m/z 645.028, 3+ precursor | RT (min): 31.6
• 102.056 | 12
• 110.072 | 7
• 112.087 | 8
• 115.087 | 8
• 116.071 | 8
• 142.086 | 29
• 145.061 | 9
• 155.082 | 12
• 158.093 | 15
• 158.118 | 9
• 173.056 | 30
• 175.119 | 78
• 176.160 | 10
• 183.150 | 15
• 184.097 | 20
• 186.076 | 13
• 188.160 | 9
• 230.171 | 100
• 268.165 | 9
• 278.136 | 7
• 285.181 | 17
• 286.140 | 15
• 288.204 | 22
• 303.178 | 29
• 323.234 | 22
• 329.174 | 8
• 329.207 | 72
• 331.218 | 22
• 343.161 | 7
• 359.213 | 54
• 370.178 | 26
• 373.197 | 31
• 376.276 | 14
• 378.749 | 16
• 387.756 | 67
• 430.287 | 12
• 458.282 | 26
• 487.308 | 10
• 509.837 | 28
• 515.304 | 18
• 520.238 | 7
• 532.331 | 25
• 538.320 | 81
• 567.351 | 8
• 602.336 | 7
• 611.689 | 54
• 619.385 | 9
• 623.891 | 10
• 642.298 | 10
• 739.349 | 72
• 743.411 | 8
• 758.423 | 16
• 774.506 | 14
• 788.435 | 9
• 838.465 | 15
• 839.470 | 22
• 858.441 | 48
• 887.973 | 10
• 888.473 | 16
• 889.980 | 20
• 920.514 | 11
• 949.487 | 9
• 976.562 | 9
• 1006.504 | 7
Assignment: [TMT6plex]-EVGK[Succinyl]DVSDEK[TMT6plex]LR
How sure: 90%
Formula: C77[13C]8H143N19[15N]2O29 | Theoretical neutral mass: 1932.0570 Da | Protein match: Citrate synthase, mitochondrial (Cs, Q9CZU6) | Protein's organism: Mus musculus | Residues whose order the peaks leave open: S7-D8
Peak assignments:
* 230.171 = whole tag
* 538.320 = y(7)++
* 175.119 = y(1)+
* 387.756 = y(4)++
* 359.213 = b(1)+
* 858.441 = b(5)+
* 458.282 = b(2)+
* 288.204 = y(2)+
* 331.218 = a(1)+
* 323.234 = y(3)++
* 515.304 = b(3)+
* 378.749 = y(4)-H2O++
* 158.093 = y(1)-NH3+
* 774.506 = y(4)+
* 102.056 = imm E
* 430.287 = a(2)+
* 487.308 = a(3)+
* 976.562 = y(6)+
* 112.087 = imm R-NH3
* 743.411 = b(4)+
* 602.336 = int DEK[TMT6plex]

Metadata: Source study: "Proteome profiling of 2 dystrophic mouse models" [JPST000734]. In terms of species, the sample is from Mus musculus. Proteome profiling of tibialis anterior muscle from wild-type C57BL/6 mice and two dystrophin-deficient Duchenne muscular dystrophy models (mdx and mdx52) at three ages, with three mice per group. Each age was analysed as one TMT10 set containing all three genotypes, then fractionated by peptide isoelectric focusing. Recorded for this sample: strain: C57BL/6 background; material: tibialis anterior muscle; health: mixed: healthy and Duchenne muscular dystrophy models; time: 80 weeks of age; multiplexed genotypes: wild type, mdx, mdx52 (3 mice each); fraction: IEF fraction 28. Digested with trypsin. The measurements used Q Exactive as the mass spectrometer and HCD for fragmentation.